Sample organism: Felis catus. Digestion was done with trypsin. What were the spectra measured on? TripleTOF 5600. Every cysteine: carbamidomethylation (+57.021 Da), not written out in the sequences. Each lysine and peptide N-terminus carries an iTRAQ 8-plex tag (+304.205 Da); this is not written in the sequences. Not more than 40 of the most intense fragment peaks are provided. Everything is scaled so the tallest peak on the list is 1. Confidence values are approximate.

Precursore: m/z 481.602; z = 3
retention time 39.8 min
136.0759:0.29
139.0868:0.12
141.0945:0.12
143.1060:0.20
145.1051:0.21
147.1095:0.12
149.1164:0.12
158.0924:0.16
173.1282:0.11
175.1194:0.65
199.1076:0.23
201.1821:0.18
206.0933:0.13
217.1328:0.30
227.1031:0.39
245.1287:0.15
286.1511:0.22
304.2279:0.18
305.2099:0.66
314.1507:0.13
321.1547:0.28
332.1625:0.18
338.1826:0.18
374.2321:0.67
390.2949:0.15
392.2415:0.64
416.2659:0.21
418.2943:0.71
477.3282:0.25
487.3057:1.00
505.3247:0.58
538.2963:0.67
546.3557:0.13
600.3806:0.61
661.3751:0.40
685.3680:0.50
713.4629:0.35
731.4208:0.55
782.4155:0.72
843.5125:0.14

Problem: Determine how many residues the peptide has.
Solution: 9 residues in total.

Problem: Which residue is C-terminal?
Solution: R (arginine).

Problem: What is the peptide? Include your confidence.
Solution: LQDPFSLYR
How sure: 0.99

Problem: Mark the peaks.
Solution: 136.0759 (Imm-Y) | 158.0924 (y1-NH3) | 175.1194 (y1) | 305.2099 (cleaved tag) | 314.1507 (internal PFS-H2O) | 321.1547 (y2-NH3) | 332.1625 (internal PFS) | 338.1826 (y2) | 390.2949 (a1) | 418.2943 (b1) | 538.2963 (y4) | 546.3557 (b2) | 661.3751 (b3) | 685.3680 (y5) | 782.4155 (y6)